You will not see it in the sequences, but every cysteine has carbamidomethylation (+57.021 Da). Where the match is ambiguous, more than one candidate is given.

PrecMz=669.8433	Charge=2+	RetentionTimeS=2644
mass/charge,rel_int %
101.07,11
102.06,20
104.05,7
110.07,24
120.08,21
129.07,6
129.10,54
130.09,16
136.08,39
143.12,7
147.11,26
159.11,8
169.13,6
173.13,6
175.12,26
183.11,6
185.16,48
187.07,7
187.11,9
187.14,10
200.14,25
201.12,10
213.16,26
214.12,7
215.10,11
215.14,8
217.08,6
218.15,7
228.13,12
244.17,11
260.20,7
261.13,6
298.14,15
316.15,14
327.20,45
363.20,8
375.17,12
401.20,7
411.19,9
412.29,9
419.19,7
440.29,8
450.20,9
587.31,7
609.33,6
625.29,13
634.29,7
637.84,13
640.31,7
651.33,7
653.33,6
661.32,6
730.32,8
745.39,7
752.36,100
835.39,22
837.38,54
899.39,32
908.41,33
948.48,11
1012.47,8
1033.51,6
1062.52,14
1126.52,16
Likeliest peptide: LVNIM[+15.9949]PYESTR
Posterior probability: 99%
Not ruled out: none close
Modifications: oxidation on M5
Chemical formula: C58H95N15O19S
Theoretical neutral mass: 1337.6649 Da
Precursor error: +5.3 ppm
Backbone bonds with an ion: 6 of 10
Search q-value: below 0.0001
Neutral mass: 1337.672 Da
Order taken from the database: L1-V2, P6-E8, S9-T10
Fragment assignments: 102.06: immonium E; 104.05: immonium M; 136.08: immonium Y; 175.12: y(1)+; 185.16: a(2)+; 213.16: b(2)+; 327.20: b(3)+; 363.20: y(3)+; 375.17: int NIM[+15.9949]; 412.29: a(4)+; 440.29: b(4)+; 450.20: y(7)++; 637.84: prec-CH4SO++; 752.36: y(6)+; 835.39: y(7)-CH4SO+; 899.39: y(7)+; 948.48: y(8)-CH4SO+; 1012.47: y(8)+; 1062.52: y(9)-CH4SO+; 1126.52: y(9)+

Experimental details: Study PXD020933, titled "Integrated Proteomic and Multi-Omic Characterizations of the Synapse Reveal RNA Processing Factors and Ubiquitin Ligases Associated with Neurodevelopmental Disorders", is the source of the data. The study covers Homo sapiens and Mus musculus. Sample details: strain: hiPSC-derived induced neurons; material: induced neurons; time: 3 weeks; extract: postsynaptic density fraction. Digest: trypsin. These are HCD spectra acquired on Q Exactive.